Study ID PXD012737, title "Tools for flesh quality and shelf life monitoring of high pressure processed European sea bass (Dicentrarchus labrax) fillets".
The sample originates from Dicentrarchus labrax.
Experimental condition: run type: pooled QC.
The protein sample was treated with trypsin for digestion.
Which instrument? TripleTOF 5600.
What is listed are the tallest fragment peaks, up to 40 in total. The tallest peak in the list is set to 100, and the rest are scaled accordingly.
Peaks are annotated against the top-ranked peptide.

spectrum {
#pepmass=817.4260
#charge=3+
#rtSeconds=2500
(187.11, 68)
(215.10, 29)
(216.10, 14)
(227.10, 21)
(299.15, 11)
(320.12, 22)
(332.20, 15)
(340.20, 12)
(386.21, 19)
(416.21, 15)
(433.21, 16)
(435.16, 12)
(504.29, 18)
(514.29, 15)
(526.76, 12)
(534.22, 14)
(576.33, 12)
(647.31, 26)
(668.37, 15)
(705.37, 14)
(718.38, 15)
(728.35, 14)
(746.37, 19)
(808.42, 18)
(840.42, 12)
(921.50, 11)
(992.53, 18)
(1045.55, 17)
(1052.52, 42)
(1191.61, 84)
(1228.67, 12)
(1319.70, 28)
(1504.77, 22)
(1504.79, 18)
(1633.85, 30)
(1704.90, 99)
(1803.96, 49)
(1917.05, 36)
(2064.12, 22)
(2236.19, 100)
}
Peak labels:
- y5, 576.33
- y6 +E, 705.37
- y10, 1191.61
- y11 +K, 1319.70
- y16, 1704.90
- y17 +V, 1803.96
- y18 +L, 1917.05
- y19 +F, 2064.12
- y21 +DG, 2236.19
- b2 +DV, 215.10
- b5 +DGF, 534.22
- b6 +L, 647.31
- b7 +V, 746.37
- b7-18, 728.35
- b16-17(2+), 808.42
- a2, 187.11
- a7, 718.38
- int GAS, 216.10
- int DGF, 320.12
- int DGFL, 433.21
Candidates, best first:
* DVDGFLVGGASLKPEFIEIMNAK (0.90)
Molecular formula: C111H176N26O34S | Mass error: -0.1 ppm | Backbone bonds with an ion: 9 of 22 | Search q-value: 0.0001 | Protein: Triosephosphate isomerase (tpi1b, A0A8P4KHR7) | Residues: 228-250 | Precursor neutral mass: 2449.256 Da | Residues the ladder does not order: D1-V2, D3-G4, G8-L12, P14-I17, I19-K23